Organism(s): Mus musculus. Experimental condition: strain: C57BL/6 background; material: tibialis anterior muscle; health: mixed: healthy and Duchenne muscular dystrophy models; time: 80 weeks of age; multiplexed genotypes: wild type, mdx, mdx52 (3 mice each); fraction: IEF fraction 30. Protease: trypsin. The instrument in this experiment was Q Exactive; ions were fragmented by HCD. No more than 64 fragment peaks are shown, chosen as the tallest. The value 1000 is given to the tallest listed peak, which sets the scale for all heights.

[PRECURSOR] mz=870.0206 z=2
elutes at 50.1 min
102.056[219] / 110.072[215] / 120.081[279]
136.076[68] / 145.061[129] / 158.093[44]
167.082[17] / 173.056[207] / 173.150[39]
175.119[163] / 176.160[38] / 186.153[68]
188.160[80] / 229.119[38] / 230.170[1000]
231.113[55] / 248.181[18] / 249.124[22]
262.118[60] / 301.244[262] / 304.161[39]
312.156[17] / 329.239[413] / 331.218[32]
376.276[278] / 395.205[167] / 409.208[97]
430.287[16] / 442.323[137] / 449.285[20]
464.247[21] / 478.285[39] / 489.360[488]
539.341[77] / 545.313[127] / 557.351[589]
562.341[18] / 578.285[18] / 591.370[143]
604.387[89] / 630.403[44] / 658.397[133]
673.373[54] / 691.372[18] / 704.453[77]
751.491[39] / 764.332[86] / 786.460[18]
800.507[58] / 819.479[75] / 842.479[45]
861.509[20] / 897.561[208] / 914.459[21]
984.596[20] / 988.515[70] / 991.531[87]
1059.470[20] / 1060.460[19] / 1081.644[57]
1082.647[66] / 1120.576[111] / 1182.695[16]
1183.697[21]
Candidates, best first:
1) (+229.16)-VLDTPSPPVN(+0.98)LK(+229.16) (prob. 0.99)
Formula: C74[13C]8H137N15[15N]2O23 | Share of listed intensity explained: 58% | Backbone bonds with an ion: 10 of 11 | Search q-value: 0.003 | Stretches of unproven order: P8-V9
Annotation: 229.119 is internal LD; 230.170 is cleaved tag; 301.244 is a1+; 312.156 is internal PVN(+0.98); 329.239 is b1+; 376.276 is y1+; 409.208 is internal PPVN(+0.98); 442.323 is b2+; 449.285 is y6++; 489.360 is y2+; 539.341 is b3-H2O+; 557.351 is b3+; 604.387 is y3+; 630.403 is a4+; 658.397 is b4+; 800.507 is y5+; 842.479 is b6+; 861.509 is precursor-NH3++; 897.561 is y6+; 984.596 is y7+; 1081.644 is y8+; 1082.647 is y8+ M+1; 1182.695 is y9+; 1183.697 is y9+ M+1